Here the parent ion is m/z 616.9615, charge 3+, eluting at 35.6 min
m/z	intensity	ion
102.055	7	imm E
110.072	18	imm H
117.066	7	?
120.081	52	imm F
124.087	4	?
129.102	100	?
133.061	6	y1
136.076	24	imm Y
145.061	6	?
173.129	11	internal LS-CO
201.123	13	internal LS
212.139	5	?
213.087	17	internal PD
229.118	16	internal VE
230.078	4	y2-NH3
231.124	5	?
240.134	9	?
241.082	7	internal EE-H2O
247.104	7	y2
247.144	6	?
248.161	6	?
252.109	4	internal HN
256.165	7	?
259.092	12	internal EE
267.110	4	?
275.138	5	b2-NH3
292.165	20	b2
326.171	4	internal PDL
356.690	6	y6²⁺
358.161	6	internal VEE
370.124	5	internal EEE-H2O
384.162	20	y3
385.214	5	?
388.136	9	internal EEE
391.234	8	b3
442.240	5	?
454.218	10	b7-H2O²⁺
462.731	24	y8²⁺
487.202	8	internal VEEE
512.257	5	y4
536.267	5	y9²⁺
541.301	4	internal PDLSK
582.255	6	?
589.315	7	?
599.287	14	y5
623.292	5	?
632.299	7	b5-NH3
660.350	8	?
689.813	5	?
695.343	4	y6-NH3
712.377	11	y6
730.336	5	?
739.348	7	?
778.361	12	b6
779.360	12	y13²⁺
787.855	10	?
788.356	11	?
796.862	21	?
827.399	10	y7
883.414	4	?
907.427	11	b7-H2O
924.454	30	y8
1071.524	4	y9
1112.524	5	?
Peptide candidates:
1. YKVEEEFPDLSKHNN, probability 90%
Modifications: none
Chemical formula: C82H121N21O28
Calculated monoisotopic mass: 1847.8690 Da
Precursor error: -3.4 ppm
Matched intensity: 63%
Bond coverage: 11 of 14
Precursor neutral mass: 1847.863 Da
Stretches of unproven order: Y1-K2

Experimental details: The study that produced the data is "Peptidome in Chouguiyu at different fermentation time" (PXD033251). The sample was prepared from Siniperca chuatsi. The study profiles the peptidome of Chouguiyu, a traditional fermented mandarin fish, after 0, 4 and 8 days of fermentation, with three samples per time point. It aims to identify ACE inhibitory peptides, their precursor proteins, and the microbes whose proteases may form them. The sample: material: fermented fish (Chouguiyu); treatment: spontaneous fermentation; time: 8 days fermentation; extract: peptide extract (0.01 M HCl, ethanol deproteinised). Sample preparation did not include digestion with a protease. Acquired on Q Exactive HF with HCD.